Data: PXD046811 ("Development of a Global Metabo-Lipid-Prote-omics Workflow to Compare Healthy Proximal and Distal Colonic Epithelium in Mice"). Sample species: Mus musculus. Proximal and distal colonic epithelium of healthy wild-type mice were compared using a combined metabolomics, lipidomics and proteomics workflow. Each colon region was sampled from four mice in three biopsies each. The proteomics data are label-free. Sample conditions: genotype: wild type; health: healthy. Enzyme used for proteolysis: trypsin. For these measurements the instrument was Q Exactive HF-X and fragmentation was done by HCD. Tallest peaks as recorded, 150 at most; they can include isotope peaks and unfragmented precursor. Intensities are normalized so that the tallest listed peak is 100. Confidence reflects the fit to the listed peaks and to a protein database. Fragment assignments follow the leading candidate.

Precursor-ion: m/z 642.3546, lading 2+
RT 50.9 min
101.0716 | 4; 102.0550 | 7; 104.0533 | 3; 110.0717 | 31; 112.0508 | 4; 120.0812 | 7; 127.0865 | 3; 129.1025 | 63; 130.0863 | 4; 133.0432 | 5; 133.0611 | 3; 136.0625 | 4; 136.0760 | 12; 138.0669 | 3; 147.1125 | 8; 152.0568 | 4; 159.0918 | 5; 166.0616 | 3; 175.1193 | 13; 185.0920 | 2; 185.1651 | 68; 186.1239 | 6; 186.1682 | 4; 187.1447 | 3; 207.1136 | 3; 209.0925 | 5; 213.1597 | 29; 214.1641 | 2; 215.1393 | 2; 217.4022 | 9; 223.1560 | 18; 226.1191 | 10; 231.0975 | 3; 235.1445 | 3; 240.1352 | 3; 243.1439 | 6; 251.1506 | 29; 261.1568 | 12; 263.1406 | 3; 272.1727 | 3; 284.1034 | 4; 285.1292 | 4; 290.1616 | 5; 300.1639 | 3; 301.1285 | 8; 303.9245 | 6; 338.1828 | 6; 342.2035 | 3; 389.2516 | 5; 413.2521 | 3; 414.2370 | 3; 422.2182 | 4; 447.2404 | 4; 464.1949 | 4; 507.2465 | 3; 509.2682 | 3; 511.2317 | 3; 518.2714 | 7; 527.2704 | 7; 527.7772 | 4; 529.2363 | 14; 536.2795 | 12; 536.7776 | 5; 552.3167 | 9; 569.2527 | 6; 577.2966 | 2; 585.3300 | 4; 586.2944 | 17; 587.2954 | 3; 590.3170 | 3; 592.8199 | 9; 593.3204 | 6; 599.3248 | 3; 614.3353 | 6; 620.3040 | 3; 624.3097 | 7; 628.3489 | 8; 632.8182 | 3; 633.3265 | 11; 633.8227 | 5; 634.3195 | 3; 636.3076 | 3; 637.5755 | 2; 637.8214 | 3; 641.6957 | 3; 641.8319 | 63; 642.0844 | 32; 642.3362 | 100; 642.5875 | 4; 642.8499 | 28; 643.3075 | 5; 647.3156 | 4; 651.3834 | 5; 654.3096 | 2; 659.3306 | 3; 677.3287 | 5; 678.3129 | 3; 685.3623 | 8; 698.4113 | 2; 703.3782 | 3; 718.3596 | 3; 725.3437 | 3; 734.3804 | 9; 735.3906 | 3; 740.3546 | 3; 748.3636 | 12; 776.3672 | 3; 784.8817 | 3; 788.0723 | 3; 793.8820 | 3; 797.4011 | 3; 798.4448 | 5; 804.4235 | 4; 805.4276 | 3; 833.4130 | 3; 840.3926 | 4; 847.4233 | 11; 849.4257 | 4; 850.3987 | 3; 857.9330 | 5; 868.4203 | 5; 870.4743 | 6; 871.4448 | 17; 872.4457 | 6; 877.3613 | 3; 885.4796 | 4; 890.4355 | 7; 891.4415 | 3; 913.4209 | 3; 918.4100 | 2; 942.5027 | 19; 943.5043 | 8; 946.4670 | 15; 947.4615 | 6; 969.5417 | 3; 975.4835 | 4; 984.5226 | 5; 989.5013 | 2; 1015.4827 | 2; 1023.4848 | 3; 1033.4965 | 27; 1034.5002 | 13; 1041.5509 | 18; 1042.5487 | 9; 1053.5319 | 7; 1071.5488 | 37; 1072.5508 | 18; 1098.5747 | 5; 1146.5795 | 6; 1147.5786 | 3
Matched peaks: y1 +K at 147.1125, y3 +GG at 261.1568, y4 +K at 389.2516, y5 +Y at 552.3167, y6 +V at 651.3834, y7 +F at 798.4448, y8 +S at 885.4796, y9 +G at 942.5027, y10 +E at 1071.5488, y10²⁺ at 536.2795, y11²⁺ +I at 592.8199, b2 +VI at 213.1597, b3 +E at 342.2035, b6 +GSF at 633.3265, y1-H2O at 129.1025, y1-NH3 at 130.0863, y2-H2O at 186.1239, y3-H2O at 243.1439, y10-H2O at 1053.5319, y10-H2O²⁺ at 527.2704, a2 at 185.1651, E immonium at 102.0550, F immonium at 120.0812, Y immonium at 136.0760, a2 13C at 186.1682, b2 13C at 214.1641, y10-H2O²⁺ 13C at 527.7772, y10²⁺ 13C at 536.7776, y11²⁺ 13C at 593.3204, y9 13C at 943.5043, y10 13C at 1072.5508
Ranked matches:
1) VIEGSFVYKGGK (prob. 99%)
Formula: C60H94N14O17
Explained intensity: 32%
Bonds covered: 10 of 11
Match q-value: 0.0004
From protein: Rab GDP dissociation inhibitor beta (Gdi2, Q61598)
Position in protein: 104-115
Protein's organism: Mus musculus
Precursor neutral mass: 1282.695 Da